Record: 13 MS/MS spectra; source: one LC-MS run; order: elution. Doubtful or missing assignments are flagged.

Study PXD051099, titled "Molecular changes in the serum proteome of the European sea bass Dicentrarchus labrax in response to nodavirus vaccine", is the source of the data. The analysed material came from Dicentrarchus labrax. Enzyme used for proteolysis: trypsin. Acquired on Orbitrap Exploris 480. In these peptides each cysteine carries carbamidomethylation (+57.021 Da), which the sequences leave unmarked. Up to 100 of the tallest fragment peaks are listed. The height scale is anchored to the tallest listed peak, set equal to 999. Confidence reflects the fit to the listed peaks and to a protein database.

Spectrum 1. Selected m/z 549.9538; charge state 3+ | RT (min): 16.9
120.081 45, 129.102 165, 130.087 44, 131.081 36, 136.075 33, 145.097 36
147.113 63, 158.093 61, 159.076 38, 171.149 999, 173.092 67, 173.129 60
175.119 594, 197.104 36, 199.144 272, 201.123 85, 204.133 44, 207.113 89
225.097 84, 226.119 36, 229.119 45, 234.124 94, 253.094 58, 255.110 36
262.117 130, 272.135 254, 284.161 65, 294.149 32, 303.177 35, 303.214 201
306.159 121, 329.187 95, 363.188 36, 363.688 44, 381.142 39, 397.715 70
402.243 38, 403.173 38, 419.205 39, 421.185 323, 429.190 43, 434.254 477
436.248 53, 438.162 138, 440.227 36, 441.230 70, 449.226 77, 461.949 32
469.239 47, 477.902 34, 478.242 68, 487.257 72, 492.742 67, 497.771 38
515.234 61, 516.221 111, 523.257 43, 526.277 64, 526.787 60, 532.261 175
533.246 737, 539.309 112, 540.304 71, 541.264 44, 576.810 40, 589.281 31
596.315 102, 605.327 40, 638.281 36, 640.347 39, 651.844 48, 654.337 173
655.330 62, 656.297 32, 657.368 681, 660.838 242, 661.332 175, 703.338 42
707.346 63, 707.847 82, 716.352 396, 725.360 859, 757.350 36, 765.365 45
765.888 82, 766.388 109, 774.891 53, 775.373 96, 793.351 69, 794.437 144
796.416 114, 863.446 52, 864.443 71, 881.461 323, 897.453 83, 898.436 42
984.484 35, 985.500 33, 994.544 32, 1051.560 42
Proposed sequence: VVEE[Dehydrated]GTGISHPQEKR
ID confidence: 50%
Also possible: VVEEGT[Dehydrated]GISHPQEKR, 35%; something unlisted, 15%
Too few site-determining ions to place the modification firmly.
Assigned peaks, assuming the first:
171.15 → a2
725.36 → y13(2+)
657.37 → y5
175.12 → y1
716.35 → y13-H2O(2+)
881.46 → y7
199.14 → b2
660.84 → y12(2+)
303.21 → y2
794.44 → y6
766.39 → y14-NH3(2+)
596.32 → y11-H2O(2+)
329.19 → y5(2+)
201.12 → internal IS
225.10 → internal SH
765.89 → y14-H2O(2+)
864.44 → y7-NH3
441.23 → y7(2+)
397.72 → y6(2+)
526.28 → y9(2+)
158.09 → y1-NH3
173.13 → internal IS-CO
774.89 → y14(2+)
863.45 → y7-H2O
229.12 → internal VE
1051.56 → y9
605.33 → y11(2+)
576.81 → y10(2+)
640.35 → y5-NH3
159.08 → internal GT
497.77 → y8(2+)
226.12 → internal PQ
131.08 → internal GT-CO
197.10 → internal SH-CO
994.54 → y8

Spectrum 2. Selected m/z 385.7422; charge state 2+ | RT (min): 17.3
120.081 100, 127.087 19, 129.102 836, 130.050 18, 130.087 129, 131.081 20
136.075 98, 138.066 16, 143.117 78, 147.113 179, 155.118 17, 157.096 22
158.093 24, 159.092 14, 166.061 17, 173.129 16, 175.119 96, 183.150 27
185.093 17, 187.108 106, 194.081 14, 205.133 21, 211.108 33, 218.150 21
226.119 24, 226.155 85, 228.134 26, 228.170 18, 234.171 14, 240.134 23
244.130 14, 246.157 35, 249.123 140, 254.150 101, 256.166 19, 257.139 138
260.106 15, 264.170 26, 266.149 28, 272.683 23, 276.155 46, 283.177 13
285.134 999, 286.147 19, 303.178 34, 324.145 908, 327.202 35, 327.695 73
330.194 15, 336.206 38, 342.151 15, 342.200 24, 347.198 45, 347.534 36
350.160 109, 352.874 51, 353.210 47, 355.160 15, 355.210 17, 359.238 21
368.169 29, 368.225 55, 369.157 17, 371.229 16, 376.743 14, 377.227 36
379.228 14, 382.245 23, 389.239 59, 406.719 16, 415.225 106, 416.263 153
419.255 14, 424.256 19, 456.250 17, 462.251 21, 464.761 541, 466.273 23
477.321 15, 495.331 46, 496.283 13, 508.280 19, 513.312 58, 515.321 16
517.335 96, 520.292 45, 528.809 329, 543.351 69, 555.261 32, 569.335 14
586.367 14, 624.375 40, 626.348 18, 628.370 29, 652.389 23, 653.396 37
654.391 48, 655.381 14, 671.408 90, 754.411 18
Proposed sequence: unidentified

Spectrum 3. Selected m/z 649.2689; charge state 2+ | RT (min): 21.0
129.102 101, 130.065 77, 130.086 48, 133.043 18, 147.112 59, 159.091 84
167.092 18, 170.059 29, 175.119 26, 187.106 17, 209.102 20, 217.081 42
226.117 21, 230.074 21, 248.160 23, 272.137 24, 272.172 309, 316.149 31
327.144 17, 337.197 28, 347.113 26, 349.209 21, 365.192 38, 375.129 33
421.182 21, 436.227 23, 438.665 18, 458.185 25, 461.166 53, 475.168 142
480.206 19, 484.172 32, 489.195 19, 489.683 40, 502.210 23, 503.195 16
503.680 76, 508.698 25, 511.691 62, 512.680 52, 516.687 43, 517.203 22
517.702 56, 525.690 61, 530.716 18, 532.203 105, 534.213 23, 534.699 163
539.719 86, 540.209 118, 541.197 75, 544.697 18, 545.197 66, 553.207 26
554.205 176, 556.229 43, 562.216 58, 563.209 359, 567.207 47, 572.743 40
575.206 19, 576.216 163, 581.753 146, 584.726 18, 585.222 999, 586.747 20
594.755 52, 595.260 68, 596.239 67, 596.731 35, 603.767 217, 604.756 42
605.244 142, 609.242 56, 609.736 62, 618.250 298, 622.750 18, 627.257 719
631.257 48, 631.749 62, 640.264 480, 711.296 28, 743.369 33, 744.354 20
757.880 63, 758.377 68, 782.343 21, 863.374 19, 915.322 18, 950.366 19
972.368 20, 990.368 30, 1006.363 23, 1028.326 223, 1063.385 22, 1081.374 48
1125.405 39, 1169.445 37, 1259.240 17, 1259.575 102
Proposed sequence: WCAVGHAETTK + a calcium ion in place of two protons (+37.947 Da) (site open)
ID confidence: 40%
Also possible: something unlisted, 60%
Assigned peaks:
640.26 → precursor-H2O(2+)
576.22 → b10(2+)
475.17 → b8(2+)
129.10 → y1-H2O
159.09 → W immonium
525.69 → b9(2+)
147.11 → y1
130.09 → y1-NH3
567.21 → b10-H2O(2+)
516.69 → b9-H2O(2+)
556.23 → y10(2+)
711.30 → b6
347.11 → b2
248.16 → y2
349.21 → y3
782.34 → b7
133.04 → C(cam) immonium

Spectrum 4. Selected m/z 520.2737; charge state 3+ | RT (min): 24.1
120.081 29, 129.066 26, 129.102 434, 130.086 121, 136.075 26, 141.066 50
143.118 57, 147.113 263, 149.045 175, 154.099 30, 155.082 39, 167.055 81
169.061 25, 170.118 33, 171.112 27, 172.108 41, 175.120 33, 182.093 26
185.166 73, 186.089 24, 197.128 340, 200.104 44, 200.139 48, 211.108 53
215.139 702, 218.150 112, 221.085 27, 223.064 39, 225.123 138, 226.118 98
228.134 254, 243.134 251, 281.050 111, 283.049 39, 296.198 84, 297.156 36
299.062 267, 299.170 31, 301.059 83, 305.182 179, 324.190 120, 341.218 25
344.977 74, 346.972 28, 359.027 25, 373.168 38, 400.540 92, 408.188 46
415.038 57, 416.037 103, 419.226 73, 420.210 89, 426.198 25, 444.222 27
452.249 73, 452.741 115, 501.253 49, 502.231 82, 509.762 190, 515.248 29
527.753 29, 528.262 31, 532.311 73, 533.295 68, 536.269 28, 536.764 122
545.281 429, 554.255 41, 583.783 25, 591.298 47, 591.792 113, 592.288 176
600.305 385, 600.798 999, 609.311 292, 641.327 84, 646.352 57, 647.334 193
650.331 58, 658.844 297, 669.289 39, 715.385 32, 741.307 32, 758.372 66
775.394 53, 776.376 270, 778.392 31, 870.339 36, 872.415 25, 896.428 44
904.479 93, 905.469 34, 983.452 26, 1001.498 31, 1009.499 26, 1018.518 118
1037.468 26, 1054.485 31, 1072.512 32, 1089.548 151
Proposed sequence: ELVQANKEN[Deamidated]LNSAK
ID confidence: 60%
Also possible: ELVQANKENLN[Deamidated]SAK, 40%
Too few site-determining ions to place the modification firmly.
Assigned peaks, assuming the first:
600.80 → y11-NH3(2+)
215.14 → a2
129.10 → y1-H2O
545.28 → y10(2+)
600.31 → y11-H2O(2+)
658.84 → y12(2+)
609.31 → y11(2+)
776.38 → y7
147.11 → y1
228.13 → internal VQ
243.13 → b2
647.33 → y6
509.76 → y9(2+)
305.18 → y3
1089.55 → y10
225.12 → b2-H2O
536.76 → y10-NH3(2+)
130.09 → y1-NH3
324.19 → b3-H2O
1018.52 → y9
452.74 → y8(2+)
218.15 → y2
904.48 → y8
532.31 → y5
419.23 → y4
452.25 → b4-H2O
758.37 → y7-H2O
650.33 → y12-NH3(2+)
501.25 → y9-NH3(2+)
200.14 → y2-H2O
200.10 → internal QA
172.11 → internal QA-CO
715.39 → y13(2+)
299.17 → internal VQA
1001.50 → y9-NH3
536.27 → y10-H2O(2+)
444.22 → y8-NH3(2+)
1009.50 → b9-H2O
341.22 → internal LVQ
186.09 → internal AN

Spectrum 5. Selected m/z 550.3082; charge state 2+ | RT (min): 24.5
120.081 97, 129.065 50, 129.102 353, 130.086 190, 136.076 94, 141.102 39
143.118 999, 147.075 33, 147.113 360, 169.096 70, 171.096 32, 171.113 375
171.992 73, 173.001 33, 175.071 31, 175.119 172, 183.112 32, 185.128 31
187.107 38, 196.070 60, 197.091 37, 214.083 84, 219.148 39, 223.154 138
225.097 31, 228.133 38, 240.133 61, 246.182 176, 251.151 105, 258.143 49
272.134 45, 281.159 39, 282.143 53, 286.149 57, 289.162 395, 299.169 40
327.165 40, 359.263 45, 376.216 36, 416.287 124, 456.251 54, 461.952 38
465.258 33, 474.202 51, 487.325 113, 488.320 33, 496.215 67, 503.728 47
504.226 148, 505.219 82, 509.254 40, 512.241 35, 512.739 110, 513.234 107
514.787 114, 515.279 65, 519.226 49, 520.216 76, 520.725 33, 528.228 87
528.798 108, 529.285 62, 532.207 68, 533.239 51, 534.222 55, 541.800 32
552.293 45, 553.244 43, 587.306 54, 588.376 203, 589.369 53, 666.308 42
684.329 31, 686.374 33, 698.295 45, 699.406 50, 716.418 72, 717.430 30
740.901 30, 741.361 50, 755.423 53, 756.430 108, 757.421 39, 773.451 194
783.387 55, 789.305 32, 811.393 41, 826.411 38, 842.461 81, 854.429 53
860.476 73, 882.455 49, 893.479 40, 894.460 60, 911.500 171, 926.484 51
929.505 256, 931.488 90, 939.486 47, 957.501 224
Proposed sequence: AVSS[Dehydrated]GQTAGLVK
ID confidence: 70%
Also possible: AVS[Dehydrated]SGQTAGLVK, 20%
Too few site-determining ions to place the modification firmly.
Assigned peaks, assuming the first:
143.12 → a2
171.11 → b2
147.11 → y1
129.10 → y1-H2O
929.51 → y10
588.38 → y6
773.45 → y8
130.09 → y1-NH3
246.18 → y2
911.50 → y10-H2O
416.29 → y4
514.79 → y11(2+)
487.33 → y5
756.43 → y8-NH3
214.08 → internal SS[Dehydrated]G
842.46 → y9
716.42 → y7
169.10 → internal VS-H2O
240.13 → b3-H2O
196.07 → internal SS[Dehydrated]G-H2O
456.25 → y10-H2O(2+)
854.43 → b10
699.41 → y7-NH3
129.07 → internal AG
741.36 → b9
258.14 → b3
359.26 → y3
666.31 → b8-H2O
327.17 → b4
299.17 → a4
187.11 → internal VS
512.24 → b6
465.26 → y10(2+)
541.80 → precursor-NH3(2+)
684.33 → b8

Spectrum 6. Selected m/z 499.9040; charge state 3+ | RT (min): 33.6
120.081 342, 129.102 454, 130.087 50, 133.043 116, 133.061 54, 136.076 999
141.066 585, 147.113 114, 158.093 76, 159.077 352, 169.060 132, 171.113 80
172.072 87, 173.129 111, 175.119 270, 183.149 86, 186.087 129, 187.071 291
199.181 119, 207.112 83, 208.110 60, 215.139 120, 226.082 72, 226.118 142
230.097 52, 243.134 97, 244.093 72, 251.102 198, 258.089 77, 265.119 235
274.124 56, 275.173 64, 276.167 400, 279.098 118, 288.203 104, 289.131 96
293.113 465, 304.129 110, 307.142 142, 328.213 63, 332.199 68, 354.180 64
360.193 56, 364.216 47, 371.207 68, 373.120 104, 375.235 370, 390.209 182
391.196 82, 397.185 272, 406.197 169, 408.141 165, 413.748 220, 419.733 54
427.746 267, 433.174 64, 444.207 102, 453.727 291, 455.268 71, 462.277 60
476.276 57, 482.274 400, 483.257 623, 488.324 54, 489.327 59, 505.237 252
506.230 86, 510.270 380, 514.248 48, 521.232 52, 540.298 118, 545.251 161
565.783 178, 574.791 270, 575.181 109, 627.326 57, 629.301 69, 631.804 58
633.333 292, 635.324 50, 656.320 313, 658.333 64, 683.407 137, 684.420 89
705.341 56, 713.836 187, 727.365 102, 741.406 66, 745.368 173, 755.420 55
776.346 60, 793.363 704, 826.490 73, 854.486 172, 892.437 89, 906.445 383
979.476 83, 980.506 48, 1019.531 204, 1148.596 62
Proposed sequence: AN[Deamidated]YELLCKDNTR
ID confidence: 99%
Calculated monoisotopic mass: 1496.6929 Da
Assigned peaks:
136.08 → Y immonium
793.36 → y6
276.17 → y2
906.45 → y7
510.27 → y8(2+)
159.08 → a2
656.32 → y10(2+)
633.33 → y5
453.73 → y7(2+)
187.07 → b2
397.19 → y6(2+)
175.12 → y1
574.79 → y9(2+)
505.24 → y4
1019.53 → y8
713.84 → y11(2+)
390.21 → y3
565.78 → y9-H2O(2+)
406.20 → internal YEL
408.14 → internal N[Deamidated]YE
169.06 → b2-H2O
133.04 → C(cam) immonium
158.09 → y1-NH3
705.34 → b6

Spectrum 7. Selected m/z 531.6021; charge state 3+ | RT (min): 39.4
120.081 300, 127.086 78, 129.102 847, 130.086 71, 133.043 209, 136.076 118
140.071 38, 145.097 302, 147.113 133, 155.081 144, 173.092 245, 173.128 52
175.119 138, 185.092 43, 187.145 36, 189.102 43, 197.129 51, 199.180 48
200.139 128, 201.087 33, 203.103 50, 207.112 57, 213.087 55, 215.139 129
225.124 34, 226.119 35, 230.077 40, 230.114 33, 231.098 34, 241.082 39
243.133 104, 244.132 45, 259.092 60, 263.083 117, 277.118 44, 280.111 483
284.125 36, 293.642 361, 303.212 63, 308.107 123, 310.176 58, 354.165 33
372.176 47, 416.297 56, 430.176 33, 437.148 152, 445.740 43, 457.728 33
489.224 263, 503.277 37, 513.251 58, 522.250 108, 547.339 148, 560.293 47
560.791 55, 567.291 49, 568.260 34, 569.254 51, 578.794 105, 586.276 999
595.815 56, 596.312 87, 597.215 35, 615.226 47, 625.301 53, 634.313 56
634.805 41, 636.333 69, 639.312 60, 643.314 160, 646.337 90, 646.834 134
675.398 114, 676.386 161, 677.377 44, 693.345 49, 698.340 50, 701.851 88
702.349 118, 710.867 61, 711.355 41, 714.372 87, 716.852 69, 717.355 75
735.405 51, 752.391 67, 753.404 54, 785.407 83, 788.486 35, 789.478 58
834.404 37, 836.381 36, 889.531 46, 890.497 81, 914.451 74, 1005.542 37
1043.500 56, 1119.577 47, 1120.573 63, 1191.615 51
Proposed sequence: ATQTADDTLQ[Deamidated]MIRK
ID confidence: 90%
Calculated monoisotopic mass: 1591.7876 Da
Assigned peaks:
129.10 → y1-H2O
145.10 → a2
173.09 → b2
676.39 → y5
547.34 → y4
155.08 → b2-H2O
646.83 → y11(2+)
147.11 → y1
200.14 → y3-NH3(2+)
702.35 → y12-NH3(2+)
701.85 → y12-H2O(2+)
596.31 → y10(2+)
890.50 → y7
130.09 → y1-NH3
752.39 → y13-H2O(2+)
303.21 → y2
1120.57 → y9
710.87 → y12(2+)
789.48 → y6
416.30 → y3
560.79 → y9(2+)
1191.62 → y10
503.28 → y8(2+)
1005.54 → y8
284.13 → b3-NH3

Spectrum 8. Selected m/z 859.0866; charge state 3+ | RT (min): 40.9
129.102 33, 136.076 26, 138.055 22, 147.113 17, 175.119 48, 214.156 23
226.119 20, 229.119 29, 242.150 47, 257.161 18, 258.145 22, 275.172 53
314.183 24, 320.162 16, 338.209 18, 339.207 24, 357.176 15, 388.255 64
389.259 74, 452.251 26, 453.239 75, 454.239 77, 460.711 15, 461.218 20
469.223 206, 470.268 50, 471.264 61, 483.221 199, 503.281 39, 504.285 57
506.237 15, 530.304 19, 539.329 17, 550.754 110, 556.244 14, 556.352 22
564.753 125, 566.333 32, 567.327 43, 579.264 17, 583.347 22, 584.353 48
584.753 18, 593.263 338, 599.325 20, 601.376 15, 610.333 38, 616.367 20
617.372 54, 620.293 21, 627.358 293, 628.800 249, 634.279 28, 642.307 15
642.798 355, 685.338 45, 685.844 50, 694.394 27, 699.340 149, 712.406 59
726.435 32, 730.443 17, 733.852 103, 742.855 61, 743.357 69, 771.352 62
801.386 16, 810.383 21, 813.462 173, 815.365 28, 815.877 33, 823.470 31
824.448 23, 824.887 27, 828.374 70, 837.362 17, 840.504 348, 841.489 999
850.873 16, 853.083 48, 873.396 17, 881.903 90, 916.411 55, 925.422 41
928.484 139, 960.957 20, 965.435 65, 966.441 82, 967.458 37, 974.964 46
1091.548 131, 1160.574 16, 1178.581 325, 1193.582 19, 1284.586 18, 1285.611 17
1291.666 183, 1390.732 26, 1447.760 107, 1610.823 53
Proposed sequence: unidentified

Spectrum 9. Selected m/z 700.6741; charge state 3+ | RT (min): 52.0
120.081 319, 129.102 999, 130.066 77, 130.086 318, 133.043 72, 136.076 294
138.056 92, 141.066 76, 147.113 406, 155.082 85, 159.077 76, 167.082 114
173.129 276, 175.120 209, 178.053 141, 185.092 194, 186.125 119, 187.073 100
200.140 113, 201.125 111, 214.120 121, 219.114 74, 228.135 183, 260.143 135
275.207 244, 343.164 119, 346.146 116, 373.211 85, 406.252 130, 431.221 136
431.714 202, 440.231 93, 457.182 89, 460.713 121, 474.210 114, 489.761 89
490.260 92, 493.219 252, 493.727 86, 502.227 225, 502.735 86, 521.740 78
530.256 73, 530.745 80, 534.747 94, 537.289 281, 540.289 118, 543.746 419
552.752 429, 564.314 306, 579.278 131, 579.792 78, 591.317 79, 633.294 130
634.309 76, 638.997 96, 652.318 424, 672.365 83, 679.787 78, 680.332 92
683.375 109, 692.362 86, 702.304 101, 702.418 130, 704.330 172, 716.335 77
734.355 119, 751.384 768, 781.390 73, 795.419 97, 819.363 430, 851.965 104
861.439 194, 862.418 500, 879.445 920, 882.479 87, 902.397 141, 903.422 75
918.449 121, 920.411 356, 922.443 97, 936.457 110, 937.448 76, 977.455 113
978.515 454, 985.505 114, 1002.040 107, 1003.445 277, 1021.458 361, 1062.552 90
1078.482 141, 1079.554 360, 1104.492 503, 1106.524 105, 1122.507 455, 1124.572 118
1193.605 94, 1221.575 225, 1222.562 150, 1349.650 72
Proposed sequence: none found

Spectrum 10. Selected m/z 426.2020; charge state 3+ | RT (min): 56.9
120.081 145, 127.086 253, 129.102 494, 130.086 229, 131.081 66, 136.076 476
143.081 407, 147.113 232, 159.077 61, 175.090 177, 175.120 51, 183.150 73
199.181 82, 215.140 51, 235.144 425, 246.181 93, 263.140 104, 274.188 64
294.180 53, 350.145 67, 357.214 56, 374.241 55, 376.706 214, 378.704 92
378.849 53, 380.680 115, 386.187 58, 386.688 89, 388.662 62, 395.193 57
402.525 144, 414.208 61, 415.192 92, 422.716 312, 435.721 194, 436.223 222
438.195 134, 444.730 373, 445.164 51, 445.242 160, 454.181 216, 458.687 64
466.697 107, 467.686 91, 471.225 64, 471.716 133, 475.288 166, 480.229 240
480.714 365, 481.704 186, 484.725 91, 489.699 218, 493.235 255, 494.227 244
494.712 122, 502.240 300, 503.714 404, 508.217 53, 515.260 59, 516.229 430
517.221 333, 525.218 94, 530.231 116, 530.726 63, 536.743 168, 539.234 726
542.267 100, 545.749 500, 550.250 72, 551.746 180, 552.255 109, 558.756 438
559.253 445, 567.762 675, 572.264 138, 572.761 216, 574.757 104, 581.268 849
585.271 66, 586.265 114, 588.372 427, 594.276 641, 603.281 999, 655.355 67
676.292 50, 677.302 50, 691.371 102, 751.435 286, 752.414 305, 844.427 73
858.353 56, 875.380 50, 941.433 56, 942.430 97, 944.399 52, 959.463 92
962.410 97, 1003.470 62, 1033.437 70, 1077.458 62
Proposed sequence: AAMDVYLTQVK and a calcium ion in place of two protons (+37.947 Da), position not fixed by the fragments
ID confidence: 90%
Assigned peaks:
603.28 → y10(2+)
567.76 → y9(2+)
594.28 → y10-H2O(2+)
129.10 → y1-H2O
136.08 → Y immonium
559.25 → y9-NH3(2+)
558.76 → y9-H2O(2+)
588.37 → y5
143.08 → b2
502.24 → y8(2+)
751.44 → y6
493.24 → y8-H2O(2+)
147.11 → y1
130.09 → y1-NH3
475.29 → y4
402.53 → y10(3+)
246.18 → y2
1003.47 → y8
357.21 → y3-NH3
374.24 → y3

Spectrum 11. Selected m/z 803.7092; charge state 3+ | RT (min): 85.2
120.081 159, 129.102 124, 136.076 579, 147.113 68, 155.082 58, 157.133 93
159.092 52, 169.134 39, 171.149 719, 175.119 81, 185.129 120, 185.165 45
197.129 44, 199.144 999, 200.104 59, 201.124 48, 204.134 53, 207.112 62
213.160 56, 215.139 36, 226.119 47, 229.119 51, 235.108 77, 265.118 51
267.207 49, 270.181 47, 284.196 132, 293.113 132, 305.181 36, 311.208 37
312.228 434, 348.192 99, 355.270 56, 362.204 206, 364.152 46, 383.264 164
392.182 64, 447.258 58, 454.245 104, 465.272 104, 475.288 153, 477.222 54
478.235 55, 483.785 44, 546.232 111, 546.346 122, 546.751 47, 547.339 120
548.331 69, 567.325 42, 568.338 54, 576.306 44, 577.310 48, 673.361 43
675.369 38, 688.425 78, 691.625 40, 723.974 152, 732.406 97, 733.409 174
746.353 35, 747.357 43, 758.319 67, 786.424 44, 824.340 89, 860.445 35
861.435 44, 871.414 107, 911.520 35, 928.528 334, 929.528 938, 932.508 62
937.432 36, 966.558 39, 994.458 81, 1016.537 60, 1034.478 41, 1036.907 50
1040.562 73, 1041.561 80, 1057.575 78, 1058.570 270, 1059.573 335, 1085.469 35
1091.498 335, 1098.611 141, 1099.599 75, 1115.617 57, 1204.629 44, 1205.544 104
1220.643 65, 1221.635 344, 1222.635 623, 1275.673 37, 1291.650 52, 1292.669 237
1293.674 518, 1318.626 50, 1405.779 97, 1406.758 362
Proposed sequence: MHGIN[Deamidated]GFLYGNLPGLSMCQGNK
ID confidence: 70%
Also possible: something unlisted, 30%
Assigned peaks:
136.08 → Y immonium
1091.50 → b10
120.08 → F immonium
129.10 → y1-H2O
871.41 → b8
1205.54 → b11
824.34 → y7
147.11 → y1
1318.63 → b12
1034.48 → b9
937.43 → y8

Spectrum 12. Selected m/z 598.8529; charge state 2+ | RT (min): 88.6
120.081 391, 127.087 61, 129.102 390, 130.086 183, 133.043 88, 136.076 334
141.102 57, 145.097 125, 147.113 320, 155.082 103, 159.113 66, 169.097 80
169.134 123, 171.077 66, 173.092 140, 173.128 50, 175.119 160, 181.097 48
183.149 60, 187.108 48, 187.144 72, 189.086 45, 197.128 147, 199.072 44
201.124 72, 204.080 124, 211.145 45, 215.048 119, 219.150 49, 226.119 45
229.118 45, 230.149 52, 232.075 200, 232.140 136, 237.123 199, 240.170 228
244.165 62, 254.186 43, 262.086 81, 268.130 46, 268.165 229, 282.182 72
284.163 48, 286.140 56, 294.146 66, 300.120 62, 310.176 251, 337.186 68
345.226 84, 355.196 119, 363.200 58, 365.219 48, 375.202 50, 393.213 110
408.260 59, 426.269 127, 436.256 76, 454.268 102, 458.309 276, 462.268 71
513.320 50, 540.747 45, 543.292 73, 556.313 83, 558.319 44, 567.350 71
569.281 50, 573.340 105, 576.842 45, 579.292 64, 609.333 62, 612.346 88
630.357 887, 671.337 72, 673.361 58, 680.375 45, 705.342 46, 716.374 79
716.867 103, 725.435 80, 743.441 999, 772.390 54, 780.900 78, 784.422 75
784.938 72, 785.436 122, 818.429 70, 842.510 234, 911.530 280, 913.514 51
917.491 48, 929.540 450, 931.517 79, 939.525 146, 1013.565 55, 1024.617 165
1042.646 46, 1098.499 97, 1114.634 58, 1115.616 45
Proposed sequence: ATLS[Dehydrated]VLGDILGR
ID confidence: 85%
Also possible: something unlisted, 15%
Calculated monoisotopic mass: 1195.6925 Da
Assigned peaks:
743.44 → y7
630.36 → y6
911.53 → y9
458.31 → y4
842.51 → y8
268.17 → b3-H2O
1024.62 → y10
175.12 → y1
173.09 → b2
232.14 → y2
426.27 → a5
145.10 → a2
355.20 → b4
573.34 → y5
155.08 → b2-H2O
454.27 → b5
612.35 → y6-H2O
345.23 → y3
556.31 → y5-NH3
725.44 → y7-H2O
436.26 → b5-H2O
282.18 → internal LS[Dehydrated]V
567.35 → b6
337.19 → b4-H2O
286.14 → internal LGD
284.16 → internal TLS[Dehydrated]

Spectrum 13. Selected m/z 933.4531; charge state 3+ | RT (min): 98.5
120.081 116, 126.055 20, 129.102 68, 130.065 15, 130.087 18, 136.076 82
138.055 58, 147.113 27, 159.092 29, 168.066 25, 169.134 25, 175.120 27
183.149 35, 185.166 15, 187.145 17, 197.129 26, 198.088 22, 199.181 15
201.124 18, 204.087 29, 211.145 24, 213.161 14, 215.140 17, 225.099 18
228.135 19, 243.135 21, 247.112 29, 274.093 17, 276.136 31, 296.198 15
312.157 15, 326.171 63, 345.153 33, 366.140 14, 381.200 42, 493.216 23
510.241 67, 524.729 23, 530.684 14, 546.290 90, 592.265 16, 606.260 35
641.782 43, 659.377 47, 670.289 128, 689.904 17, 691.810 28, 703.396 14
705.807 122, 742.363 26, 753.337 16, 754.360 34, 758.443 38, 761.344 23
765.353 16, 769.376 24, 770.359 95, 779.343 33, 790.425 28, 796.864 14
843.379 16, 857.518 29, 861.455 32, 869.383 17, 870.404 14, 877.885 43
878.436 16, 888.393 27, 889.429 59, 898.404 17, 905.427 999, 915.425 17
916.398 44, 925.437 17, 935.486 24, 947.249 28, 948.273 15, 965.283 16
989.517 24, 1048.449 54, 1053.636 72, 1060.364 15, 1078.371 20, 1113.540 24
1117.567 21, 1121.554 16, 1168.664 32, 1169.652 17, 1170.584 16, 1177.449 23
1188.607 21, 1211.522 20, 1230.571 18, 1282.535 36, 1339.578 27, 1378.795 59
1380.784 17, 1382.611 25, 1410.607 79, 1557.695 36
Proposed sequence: ECDNDDDTLVLEPIDPVVVLPSNTK selected as M+1
ID confidence: 90%
Calculated monoisotopic mass: 2796.3375 Da
Assigned peaks:
546.29 → y5
1053.64 → y10
129.10 → y1-H2O
1378.80 → y13
659.38 → y6
758.44 → y7
1168.66 → y11
857.52 → y8
147.11 → y1
1177.45 → b10
1188.61 → y22-NH3(2+)
1078.37 → b9
130.09 → y1-NH3
689.90 → y13(2+)
965.28 → b8
1060.36 → b9-H2O